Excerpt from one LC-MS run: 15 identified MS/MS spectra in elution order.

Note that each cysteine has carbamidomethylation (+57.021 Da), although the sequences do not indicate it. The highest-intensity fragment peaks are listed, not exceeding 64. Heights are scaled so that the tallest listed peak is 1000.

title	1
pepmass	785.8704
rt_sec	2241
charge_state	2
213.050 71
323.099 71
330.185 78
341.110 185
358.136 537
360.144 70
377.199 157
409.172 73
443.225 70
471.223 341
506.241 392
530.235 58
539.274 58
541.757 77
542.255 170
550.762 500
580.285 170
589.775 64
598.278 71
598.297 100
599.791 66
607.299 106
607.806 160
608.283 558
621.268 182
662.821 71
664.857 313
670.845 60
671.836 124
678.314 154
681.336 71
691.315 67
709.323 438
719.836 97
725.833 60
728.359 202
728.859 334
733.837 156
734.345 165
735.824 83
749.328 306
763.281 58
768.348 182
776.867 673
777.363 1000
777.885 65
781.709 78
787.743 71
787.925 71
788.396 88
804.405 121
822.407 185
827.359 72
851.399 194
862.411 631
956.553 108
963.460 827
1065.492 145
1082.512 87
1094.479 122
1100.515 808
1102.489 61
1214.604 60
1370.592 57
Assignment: DNQIHTLQDEMAR - firm
Peaks accounted for: y3 (377.199); y4 (506.241); y5 (621.268); y6 (749.328); y7 (862.411); y8 (963.460); y9 (1100.515); y9++ (550.762); y10++ (607.299); y12++ (728.359); b3 (358.136); b4 (471.223); b5 (608.283); b6 (709.323); b7 (822.407); b9 (1065.492); y9-H2O (1082.512); y9-H2O++ (541.757); y9-NH3++ (542.255); y10-H2O++ (598.297); y11-NH3++ (662.821); y12-NH3++ (719.836); b2-NH3 (213.050); b3-NH3 (341.110); b6-H2O (691.315); b7-H2O (804.405); a4 (443.225); a5 (580.285); a6 (681.336); parent-H2O++ (776.867); parent-NH3++ (777.363); y12++ iso1 (728.859)

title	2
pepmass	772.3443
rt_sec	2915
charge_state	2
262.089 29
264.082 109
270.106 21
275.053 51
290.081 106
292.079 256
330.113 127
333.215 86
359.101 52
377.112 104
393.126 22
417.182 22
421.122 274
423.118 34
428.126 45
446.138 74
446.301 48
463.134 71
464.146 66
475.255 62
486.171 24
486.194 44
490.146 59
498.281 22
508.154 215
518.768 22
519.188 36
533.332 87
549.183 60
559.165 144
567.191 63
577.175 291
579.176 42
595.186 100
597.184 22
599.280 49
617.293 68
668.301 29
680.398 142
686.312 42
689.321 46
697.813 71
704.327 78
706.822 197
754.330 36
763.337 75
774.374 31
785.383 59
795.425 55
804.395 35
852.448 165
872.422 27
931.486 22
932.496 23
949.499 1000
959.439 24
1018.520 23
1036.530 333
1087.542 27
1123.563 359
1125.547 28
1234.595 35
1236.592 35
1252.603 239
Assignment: MCESSPGDFSLSVK - firm
Peaks accounted for: y3 (333.215); y4 (446.301); y5 (533.332); y6 (680.398); y7 (795.425); y8 (852.448); y9 (949.499); y9++ (475.255); y10 (1036.530); y10++ (518.768); y11 (1123.563); y12 (1252.603); y13++ (706.822); b2 (292.079); b3 (421.122); b4 (508.154); b5 (595.186); y9-H2O (931.486); y10-H2O (1018.520); y12-H2O (1234.595); y13-H2O++ (697.813); b4-H2O (490.146); b5-H2O (577.175); a2 (264.082); a3 (393.126); a5 (567.191); parent-H2O++ (763.337); int PGD (270.106); int CE (290.081); int CES-H2O (359.101); int CES (377.112); int CESS (464.146); int PGDFSL (617.293); y9-H2O iso1 (932.496)

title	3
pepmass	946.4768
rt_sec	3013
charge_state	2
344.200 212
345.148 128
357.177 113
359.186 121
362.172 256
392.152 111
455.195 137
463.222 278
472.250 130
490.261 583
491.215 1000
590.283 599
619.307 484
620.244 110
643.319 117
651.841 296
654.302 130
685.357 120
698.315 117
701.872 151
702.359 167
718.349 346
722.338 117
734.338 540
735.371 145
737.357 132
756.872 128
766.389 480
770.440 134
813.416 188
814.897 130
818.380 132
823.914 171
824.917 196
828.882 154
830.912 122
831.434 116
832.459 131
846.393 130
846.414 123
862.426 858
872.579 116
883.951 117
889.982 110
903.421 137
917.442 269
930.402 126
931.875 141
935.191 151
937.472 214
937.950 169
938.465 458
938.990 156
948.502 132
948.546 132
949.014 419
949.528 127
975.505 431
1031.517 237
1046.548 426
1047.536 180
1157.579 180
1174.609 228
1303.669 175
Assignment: VFDEVQQAIKDEQQSK - firm
Peaks accounted for: y4 (490.261); y5 (619.307); y6 (734.338); y7 (862.426); y8 (975.505); y9 (1046.548); y10 (1174.609); y11++ (651.841); b3 (362.172); b4 (491.215); b5 (590.283); b6 (718.349); b7 (846.393); b8 (917.442); y4-H2O (472.250); y10-NH3 (1157.579); y11-NH3++ (643.319); y14-NH3++ (814.897); b13-H2O++ (756.872); a4 (463.222); parent-H2O++ (937.472); parent-NH3++ (937.950); int EVQ (357.177)

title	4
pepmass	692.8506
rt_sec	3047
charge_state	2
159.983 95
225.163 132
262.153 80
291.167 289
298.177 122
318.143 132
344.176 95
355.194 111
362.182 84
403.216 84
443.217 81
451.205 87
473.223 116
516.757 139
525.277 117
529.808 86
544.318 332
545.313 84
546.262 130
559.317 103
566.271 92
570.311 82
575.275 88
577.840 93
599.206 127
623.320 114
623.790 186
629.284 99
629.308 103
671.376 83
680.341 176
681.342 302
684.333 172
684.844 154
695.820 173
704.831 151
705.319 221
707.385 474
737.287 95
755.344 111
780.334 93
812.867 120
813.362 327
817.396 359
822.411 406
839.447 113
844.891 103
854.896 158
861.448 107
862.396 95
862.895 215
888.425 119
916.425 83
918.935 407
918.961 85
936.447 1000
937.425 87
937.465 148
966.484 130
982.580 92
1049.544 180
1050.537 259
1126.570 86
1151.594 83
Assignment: SFTLNDYQQLR - firm
Peaks accounted for: y4 (544.318); y5 (707.385); y6 (822.411); y7 (936.447); y8 (1049.544); y8++ (525.277); y8-NH3++ (516.757); b3-H2O (318.143); b5-NH3 (546.262); parent-NH3++ (684.333)
Further peaks fit a co-eluting peptide: KIIVDTYGGWGAHGGGAFSGK [z=3] - y3 (291.167); y7 (623.320); y8 (680.341); y9 (817.396)

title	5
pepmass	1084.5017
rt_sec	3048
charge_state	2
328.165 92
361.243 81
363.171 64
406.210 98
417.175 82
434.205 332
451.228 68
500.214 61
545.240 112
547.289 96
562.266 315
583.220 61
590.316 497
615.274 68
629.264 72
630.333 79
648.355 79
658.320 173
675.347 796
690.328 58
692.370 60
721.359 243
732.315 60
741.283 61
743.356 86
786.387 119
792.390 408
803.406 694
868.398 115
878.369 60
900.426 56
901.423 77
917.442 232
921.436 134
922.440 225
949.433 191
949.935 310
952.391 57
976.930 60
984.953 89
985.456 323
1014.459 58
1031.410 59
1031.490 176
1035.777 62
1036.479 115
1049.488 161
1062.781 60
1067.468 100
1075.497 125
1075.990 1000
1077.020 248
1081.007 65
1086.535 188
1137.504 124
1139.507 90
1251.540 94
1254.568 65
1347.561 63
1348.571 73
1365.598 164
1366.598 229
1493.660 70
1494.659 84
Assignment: AQAYQLQNNTDEAMNDLTK - firm
Source protein: Tetratricopeptide repeat-containing protein (B3VZZ7)
Peaks accounted for: y3 (361.243); y5 (590.316); y6 (721.359); y7 (792.390); y8 (921.436); y9 (1036.479); y10 (1137.504); y11 (1251.540); y12 (1365.598); y13 (1493.660); y16++ (949.433); y17++ (984.953); b4 (434.205); b5 (562.266); b6 (675.347); b7 (803.406); b8 (917.442); b9 (1031.490); y12-NH3 (1348.571); b4-NH3 (417.175); b5-NH3 (545.240); b6-NH3 (658.320); b7-NH3 (786.387); b8-NH3 (900.426); b9-NH3 (1014.459); a4 (406.210); parent-H2O++ (1075.497); parent-NH3++ (1075.990); y16++ iso1 (949.935); y12 iso1 (1366.598); y13 iso1 (1494.659)

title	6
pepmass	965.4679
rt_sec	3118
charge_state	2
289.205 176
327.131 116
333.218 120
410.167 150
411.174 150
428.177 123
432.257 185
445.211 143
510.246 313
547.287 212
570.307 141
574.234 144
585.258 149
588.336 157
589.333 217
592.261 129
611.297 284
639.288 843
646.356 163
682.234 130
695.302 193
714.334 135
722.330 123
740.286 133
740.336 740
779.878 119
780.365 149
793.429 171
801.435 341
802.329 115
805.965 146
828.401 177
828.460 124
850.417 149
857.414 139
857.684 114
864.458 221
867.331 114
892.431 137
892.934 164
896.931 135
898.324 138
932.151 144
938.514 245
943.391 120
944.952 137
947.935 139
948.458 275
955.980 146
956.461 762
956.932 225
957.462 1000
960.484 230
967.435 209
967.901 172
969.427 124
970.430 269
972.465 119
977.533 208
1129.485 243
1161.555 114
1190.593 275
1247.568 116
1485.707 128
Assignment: QTNTYSGSNLAFVDGTVR - good; else FAGPHETPYEGGVWNIR - speculative
Peaks accounted for (top candidate): y4 (432.257); y5 (547.287); y6 (646.356); y7 (793.429); y8 (864.458); y9 (977.533); b4 (445.211); b6 (695.302); y17-H2O++ (892.431); y17-NH3++ (892.934); b3-NH3 (327.131); b4-NH3 (428.177); parent-H2O++ (956.461)

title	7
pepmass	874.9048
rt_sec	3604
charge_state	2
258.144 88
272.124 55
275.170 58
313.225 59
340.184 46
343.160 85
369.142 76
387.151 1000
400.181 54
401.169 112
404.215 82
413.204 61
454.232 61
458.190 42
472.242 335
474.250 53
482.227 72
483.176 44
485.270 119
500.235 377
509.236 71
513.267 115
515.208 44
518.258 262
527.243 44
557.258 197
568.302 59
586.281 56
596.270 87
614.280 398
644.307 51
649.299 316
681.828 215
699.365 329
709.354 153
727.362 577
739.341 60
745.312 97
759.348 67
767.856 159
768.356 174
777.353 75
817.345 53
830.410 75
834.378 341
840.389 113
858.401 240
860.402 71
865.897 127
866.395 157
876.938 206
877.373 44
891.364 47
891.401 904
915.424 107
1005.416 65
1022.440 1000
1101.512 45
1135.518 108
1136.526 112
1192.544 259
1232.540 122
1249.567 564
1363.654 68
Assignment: DVGDIGGIMGGQMNEQK - firm
Peaks accounted for: y2 (275.170); y3 (404.215); y4 (518.258); y5 (649.299); y6 (777.353); y7 (834.378); y8 (891.401); y9 (1022.440); y10 (1135.518); y11 (1192.544); y12 (1249.567); y13++ (681.828); y14++ (739.341); y15++ (767.856); b3 (272.124); b4 (387.151); b5 (500.235); b6 (557.258); b7 (614.280); b8 (727.362); b9 (858.401); b10 (915.424); y2-NH3 (258.144); y6-H2O (759.348); y7-NH3 (817.345); y9-NH3 (1005.416); y12-NH3 (1232.540); b4-H2O (369.142); b5-H2O (482.227); b7-H2O (596.270); b8-H2O (709.354); b9-H2O (840.389); a5 (472.242); a7 (586.281); a8 (699.365); a9 (830.410); parent-H2O++ (865.897); parent-NH3++ (866.395); int GDIG (343.160); y15++ iso1 (768.356); y10 iso1 (1136.526)

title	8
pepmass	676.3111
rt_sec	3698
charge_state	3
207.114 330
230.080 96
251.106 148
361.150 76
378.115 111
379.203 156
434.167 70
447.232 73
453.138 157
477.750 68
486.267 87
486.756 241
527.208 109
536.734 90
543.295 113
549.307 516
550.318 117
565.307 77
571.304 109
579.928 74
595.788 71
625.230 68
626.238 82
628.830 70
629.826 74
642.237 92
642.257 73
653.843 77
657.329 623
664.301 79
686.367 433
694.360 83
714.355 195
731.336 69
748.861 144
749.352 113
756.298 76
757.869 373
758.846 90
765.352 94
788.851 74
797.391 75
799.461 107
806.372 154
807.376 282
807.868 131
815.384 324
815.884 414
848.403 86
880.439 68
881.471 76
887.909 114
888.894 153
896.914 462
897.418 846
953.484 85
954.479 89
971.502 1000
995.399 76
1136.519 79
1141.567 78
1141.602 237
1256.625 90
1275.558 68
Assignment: SFYDSNGDGIGDIHGITMK - firm
Peaks accounted for: y3 (379.203); y5 (549.307); y6 (686.367); y7 (799.461); y9 (971.502); y11 (1141.602); y11++ (571.304); y12 (1256.625); y12++ (628.830); y13++ (657.329); y14++ (714.355); y15++ (757.869); y16++ (815.384); y17++ (896.914); y9-H2O (953.484); y9-NH3 (954.479); y15-H2O++ (748.861); y15-NH3++ (749.352); y16-H2O++ (806.372); y17-H2O++ (887.909); a2 (207.114); y16++ iso1 (815.884); y17++ iso1 (897.418)

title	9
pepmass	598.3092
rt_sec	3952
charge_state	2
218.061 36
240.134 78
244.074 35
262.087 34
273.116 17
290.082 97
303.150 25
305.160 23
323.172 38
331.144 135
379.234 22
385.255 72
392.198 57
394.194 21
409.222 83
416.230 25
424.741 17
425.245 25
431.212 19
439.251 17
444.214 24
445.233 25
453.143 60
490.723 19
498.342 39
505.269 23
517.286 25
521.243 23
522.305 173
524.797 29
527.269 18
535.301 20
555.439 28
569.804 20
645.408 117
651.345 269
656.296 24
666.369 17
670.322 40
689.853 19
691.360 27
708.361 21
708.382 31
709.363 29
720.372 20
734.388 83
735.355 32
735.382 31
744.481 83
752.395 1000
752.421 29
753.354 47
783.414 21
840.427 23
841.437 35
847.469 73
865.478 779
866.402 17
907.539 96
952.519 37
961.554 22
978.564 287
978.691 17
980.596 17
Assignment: GCILTELSFR - firm
Peaks accounted for: y3 (409.222); y4 (522.305); y5 (651.345); y6 (752.395); y7 (865.478); y8 (978.564); y9++ (569.804); b2 (218.061); b3 (331.144); y2-NH3 (305.160); y3-NH3 (392.198); y6-H2O (734.388); y7-H2O (847.469); b5-H2O (527.269); a3 (303.150); int TELS (431.212)
Further peaks fit a co-eluting peptide: CEYVFIPLR [z=2] - b2 (290.082); y3 (385.255); b3 (453.143); y4 (498.342); y5 (645.408); y6 (744.481); y7 (907.539)

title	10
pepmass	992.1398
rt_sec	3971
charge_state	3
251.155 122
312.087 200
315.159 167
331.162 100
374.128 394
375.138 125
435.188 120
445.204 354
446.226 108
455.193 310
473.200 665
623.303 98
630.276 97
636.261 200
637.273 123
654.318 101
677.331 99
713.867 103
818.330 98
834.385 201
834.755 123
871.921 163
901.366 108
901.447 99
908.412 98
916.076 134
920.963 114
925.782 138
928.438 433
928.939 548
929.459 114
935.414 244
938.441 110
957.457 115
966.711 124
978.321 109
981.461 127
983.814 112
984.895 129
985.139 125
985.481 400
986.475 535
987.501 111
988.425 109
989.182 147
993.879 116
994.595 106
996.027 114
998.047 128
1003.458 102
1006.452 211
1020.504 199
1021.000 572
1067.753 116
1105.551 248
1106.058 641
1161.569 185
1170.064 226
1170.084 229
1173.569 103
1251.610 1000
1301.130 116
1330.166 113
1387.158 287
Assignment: NSDGVYEGIAIGGDRYPGTTFTDHIYR - good
Peaks accounted for: y11++ (654.318); y16++ (928.438); y18++ (1020.504); y20++ (1105.551); y21++ (1170.084); y22++ (1251.610); y23++ (1301.130); y25++ (1387.158); b4 (374.128); b5 (473.200); b6 (636.261); b9 (935.414); b10 (1006.452); b16++ (834.385); y21-NH3++ (1161.569); b5-H2O (455.193); b10-H2O (988.425); b20-H2O++ (1003.458); a5 (445.204); parent-NH3+++ (986.475); int DGVY (435.188); y16++ iso1 (928.939); y20++ iso1 (1106.058)

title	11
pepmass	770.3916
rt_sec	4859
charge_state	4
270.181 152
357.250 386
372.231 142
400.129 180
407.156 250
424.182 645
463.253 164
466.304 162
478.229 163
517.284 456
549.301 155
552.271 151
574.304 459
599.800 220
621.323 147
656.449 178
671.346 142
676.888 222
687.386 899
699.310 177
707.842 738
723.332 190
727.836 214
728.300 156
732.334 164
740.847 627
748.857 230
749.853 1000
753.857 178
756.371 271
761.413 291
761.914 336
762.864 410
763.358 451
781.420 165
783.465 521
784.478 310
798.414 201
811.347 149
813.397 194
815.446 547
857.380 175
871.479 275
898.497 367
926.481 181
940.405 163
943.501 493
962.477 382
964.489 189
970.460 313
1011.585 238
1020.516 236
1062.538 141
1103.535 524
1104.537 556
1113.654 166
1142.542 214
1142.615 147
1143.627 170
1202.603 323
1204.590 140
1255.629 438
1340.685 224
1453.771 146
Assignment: VVATIGTIDHDFALPNPDVCQQLGCPLK - good
Peaks accounted for: y3 (357.250); y4 (517.284); y5 (574.304); y6 (687.386); y7 (815.446); y8 (943.501); y9 (1103.535); y9++ (552.271); y10 (1202.603); y12++ (707.842); y14++ (813.397); b3 (270.181); b13 (1340.685); b14 (1453.771); y7-NH3 (798.414); y8-NH3 (926.481); b5-H2O (466.304); int PNPD (424.182); int PDVCQQ (728.300); y9 iso1 (1104.537)

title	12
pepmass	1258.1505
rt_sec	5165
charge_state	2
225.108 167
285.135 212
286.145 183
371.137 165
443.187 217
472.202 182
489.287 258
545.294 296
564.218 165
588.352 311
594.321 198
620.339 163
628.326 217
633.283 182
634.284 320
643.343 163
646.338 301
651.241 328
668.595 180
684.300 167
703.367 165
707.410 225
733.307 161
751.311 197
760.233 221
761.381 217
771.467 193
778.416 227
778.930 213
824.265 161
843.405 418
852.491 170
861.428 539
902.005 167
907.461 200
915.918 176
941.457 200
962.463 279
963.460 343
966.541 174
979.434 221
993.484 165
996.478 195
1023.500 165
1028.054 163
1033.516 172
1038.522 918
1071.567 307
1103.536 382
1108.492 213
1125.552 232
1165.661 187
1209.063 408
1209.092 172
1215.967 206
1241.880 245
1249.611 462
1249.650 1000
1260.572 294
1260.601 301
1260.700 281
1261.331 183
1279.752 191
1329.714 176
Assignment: HFFLTTNPLNLLASNEQLDEAK - good
Source protein: Sidoreflexin (BJG266_LOCUS32330, A0A815H8X1)
Peaks accounted for: y6 (703.367); b2 (285.135); b4 (545.294); b5 (646.338); b7 (861.428); b9 (1071.567); b5-H2O (628.326); b8-NH3 (941.457); parent-NH3++ (1249.650)

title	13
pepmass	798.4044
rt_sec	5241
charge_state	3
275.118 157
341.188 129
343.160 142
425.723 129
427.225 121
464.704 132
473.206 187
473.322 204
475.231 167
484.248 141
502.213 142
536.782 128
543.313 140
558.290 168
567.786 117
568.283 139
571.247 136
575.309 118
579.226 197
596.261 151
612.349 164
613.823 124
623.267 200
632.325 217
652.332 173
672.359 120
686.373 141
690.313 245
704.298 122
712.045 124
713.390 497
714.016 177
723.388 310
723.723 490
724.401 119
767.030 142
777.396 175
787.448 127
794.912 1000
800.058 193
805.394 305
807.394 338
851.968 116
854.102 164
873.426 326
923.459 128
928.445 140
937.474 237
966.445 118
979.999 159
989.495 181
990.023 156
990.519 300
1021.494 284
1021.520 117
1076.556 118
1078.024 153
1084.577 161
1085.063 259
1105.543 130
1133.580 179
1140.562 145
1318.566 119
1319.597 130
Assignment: IAACFEIPASSILFCTLNTHK - good
Peaks accounted for: y5 (612.349); y6 (713.390); y7 (873.426); y9 (1133.580); y14++ (794.912); y20++ (1140.562); b7 (805.394); y9-H2O++ (558.290); a7 (777.396); int PASS (343.160)

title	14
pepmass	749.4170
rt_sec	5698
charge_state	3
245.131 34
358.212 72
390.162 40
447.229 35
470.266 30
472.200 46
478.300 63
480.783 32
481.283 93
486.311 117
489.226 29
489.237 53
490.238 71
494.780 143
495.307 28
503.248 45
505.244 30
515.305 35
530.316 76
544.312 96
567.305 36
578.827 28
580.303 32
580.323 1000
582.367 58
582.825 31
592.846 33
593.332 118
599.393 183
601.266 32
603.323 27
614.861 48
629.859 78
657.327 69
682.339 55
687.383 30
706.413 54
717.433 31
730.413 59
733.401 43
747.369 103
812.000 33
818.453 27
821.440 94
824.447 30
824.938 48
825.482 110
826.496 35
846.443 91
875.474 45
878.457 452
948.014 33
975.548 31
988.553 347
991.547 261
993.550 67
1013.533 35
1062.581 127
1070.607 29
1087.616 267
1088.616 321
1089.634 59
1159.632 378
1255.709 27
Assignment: LKPFIPEYVPAIGDIDAFLK - firm
Peaks accounted for: y4 (478.300); y5 (593.332); y6 (706.413); y7 (821.440); y8 (878.457); y9 (991.547); y10 (1062.581); y11 (1159.632); y11++ (580.323); y12++ (629.859); y15++ (824.447); b4 (486.311); b5 (599.393); b7 (825.482); b8 (988.553); b8++ (494.780); b9 (1087.616); b9++ (544.312); b10++ (592.846); b11 (1255.709); b5-NH3 (582.367); b9-NH3 (1070.607); b15-H2O++ (818.453); int PFI (358.212); int PEYV (489.237); int IPEY (503.248); int PEYVPA (657.327); int PFIPEY (747.369); b9 iso1 (1088.616)

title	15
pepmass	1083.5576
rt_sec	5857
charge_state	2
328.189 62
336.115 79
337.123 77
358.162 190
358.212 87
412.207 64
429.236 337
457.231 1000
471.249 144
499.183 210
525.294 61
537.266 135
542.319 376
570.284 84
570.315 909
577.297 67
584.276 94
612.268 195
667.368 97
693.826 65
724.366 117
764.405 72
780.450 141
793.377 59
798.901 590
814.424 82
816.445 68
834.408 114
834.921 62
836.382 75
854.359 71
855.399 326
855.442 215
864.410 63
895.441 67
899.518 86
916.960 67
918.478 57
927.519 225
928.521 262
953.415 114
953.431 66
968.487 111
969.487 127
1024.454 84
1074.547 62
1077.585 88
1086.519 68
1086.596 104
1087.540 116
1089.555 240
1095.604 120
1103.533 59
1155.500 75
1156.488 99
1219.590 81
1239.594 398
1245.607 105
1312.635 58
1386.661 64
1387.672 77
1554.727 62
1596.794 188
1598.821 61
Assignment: IEDVLPLFPDFETIDQFK - good
Peaks accounted for: y4 (537.266); y10 (1239.594); y11 (1386.661); y11++ (693.826); y13 (1596.794); y13++ (798.901); y14++ (855.442); b3 (358.162); b4 (457.231); b5 (570.315); b6 (667.368); b7 (780.450); b8 (927.519); a4 (429.236); a5 (542.319); a8 (899.518); parent-H2O++ (1074.547); int DVL (328.189); int PLF (358.212); b8 iso1 (928.521); y11 iso1 (1387.672)
Further peaks fit a co-eluting peptide: DGYYIGGQCAIIMFDVTSR [z=2] - b4 (499.183); y5 (577.297); b5 (612.268); y6 (724.366); y7 (855.399); y8 (968.487); y11 (1312.635)

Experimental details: The sample analysed here came from Adineta vaga. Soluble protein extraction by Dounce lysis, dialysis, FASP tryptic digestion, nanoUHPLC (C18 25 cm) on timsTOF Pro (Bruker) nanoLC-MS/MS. Conditions of this sample: material: whole animal soluble protein extract. Proteins were digested with trypsin. The experiment used timsTOF Pro as its mass spectrometer.